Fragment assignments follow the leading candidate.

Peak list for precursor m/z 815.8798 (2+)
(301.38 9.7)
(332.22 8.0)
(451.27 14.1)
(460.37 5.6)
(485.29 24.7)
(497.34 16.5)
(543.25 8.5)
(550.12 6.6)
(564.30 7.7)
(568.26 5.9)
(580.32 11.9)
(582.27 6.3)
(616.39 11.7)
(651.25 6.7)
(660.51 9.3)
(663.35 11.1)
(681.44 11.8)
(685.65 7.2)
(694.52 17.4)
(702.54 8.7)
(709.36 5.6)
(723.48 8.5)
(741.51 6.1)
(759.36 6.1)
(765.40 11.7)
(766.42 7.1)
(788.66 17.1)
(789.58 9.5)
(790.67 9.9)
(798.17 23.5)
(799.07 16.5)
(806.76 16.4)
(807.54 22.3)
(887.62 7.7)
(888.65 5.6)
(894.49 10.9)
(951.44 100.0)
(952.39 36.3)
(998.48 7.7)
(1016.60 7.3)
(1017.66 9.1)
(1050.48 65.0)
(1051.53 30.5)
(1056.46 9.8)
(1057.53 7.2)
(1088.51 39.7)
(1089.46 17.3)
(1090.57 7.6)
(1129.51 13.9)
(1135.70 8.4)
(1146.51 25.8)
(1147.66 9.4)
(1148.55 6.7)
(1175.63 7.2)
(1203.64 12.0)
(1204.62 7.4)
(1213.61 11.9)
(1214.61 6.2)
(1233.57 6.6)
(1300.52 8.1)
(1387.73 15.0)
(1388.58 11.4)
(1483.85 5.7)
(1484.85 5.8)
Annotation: y3 +PGK at 301.38, y5 +PS at 485.29, y6 +M at 616.39, y10 at 1088.51, y11 +D at 1203.64, y13^2 +AE at 702.54, y14^2 +N at 759.36, b5 at 543.25, b10 at 1146.51, b14 at 1484.85, b9-NH3 at 998.48, b10-NH3 at 1129.51, p-H2O^2 at 806.76, y10+i at 1089.46, b10+i at 1147.66, y11+i at 1204.62
Candidate: INAEDPNNFMPSPGK
Conf.: 99%
Other possibilities: nothing close
Formula: C70H107N19O24S | Mass error: -0.4 ppm | Explained intensity: 25% | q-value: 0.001 | Observed mass: 1629.745 Da

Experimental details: Species listed for the study: Bathymodiolus thermophilus and Bathymodiolus azoricus. Recorded for this sample: material: gill tissue. Proteolytic enzyme: trypsin. The fragment scans are low resolution (about ±0.5 m/z).